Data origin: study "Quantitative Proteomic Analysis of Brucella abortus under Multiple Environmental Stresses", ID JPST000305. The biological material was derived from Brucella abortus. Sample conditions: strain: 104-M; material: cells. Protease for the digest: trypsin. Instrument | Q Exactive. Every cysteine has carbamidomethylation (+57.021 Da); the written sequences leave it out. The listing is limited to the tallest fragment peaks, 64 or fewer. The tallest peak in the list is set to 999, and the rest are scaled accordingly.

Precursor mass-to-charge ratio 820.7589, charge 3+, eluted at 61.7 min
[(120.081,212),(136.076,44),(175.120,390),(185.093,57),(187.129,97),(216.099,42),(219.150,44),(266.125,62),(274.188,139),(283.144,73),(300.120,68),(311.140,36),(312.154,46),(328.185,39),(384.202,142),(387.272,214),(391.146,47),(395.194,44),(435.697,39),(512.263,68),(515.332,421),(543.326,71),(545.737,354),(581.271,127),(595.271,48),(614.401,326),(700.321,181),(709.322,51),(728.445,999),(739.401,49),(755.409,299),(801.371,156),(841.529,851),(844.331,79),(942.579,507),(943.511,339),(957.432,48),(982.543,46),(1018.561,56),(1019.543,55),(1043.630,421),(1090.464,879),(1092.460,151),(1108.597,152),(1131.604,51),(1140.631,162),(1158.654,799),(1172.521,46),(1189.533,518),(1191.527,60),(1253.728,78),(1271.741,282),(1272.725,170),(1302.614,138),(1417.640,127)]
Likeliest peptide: FVHQGMTSSDVLDTTLNVQLVR
Match confidence: 0.99
Theoretical neutral mass: 2459.2479 Da; Precursor mass error: +2.8 ppm; Matched intensity: 80%; Bond coverage: 16 of 21; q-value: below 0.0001; Protein match: Adenylosuccinate lyase (purB, Q57DQ7); Neutral mass: 2459.255 Da
What each peak is:
mz,ion
728.45,y6
1090.46,b10
841.53,y7
1158.65,y10
1189.53,b11
942.58,y8
515.33,y4
1043.63,y9
175.12,y1
545.74,b10(2+)
614.40,y5
1271.74,y11
387.27,y3
120.08,Imm-F
700.32,b6
1140.63,y10-18
801.37,b7
384.20,b3
274.19,y2
1302.61,b12
1417.64,b13
1253.73,y11-18
512.26,b4
266.13,internal HQ
709.32,b13(2+)
595.27,b11(2+)
957.43,b9-18
391.15,internal TSSD
1172.52,b11-17
219.15,a2
435.70,b8-18(2+)
328.19,internal DVL